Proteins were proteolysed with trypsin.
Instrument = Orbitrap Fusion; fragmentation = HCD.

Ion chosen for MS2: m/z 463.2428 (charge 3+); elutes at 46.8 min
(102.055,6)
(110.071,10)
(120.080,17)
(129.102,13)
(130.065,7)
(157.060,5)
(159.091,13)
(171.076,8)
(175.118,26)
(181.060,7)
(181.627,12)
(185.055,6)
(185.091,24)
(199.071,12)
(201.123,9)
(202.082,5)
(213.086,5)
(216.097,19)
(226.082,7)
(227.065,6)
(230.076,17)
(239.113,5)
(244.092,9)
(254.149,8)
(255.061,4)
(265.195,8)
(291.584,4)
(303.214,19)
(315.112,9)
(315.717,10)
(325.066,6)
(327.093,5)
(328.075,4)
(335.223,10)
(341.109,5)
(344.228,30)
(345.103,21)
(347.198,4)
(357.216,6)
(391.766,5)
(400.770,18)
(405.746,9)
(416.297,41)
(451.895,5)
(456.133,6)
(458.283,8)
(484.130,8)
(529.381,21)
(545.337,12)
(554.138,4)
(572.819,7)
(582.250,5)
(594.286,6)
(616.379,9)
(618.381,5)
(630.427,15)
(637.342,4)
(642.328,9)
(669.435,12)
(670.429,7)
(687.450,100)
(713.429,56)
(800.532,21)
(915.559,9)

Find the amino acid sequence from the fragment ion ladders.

A neutral mass of 1386.707 Da follows from the precursor at m/z 463.2428 with charge 3+.

Start at 19.018 (water plus a proton) and follow the y series from the C-terminus:
y1 175.118: +156.100 = R
y2 303.214: +128.096 = K
y3 416.297: +113.083 = L/I
y4 529.381: +113.084 = L/I
y5 630.427: +101.046 = T
y6 687.450: +57.023 = G
y7 800.532: +113.082 = L/I
y8 915.559: +115.027 = D
Between the last y ion and the whole peptide (MH+): 472.15 = unidentified residues

Result: {472.15}DLGTLLKR, incomplete where a mass is shown. L is written for L/I.

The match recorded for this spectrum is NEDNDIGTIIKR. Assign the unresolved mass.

NEDN weighs 472.155, for the gap of 472.15.
Peptide mass: 1386.710 Da (calculated).

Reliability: 99%
Marked peaks: 175.118 [y1 +R] | 303.214 [y2 +K] | 416.297 [y3 +I] | 529.381 [y4 +I] | 265.195 [y4++] | 630.427 [y5 +T] | 315.717 [y5++] | 687.450 [y6 +G] | 344.228 [y6++] | 800.532 [y7 +I] | 400.770 [y7++] | 915.559 [y8 +D] | 458.283 [y8++] | 572.819 [y10++ +DN] | 637.342 [y11++ +E] | 244.092 [b2 +NE] | 669.435 [y6-H2O] | 670.429 [y6-NH3] | 335.223 [y6-H2O++] | 391.766 [y7-H2O++] | 226.082 [b2-H2O] | 227.065 [b2-NH3] | 341.109 [b3-H2O] | 456.133 [b4-NH3] | 216.097 [a2] | 202.082 [internal DN-CO] | 230.076 [internal DN] | 345.103 [internal DND] | 102.055 [immonium E]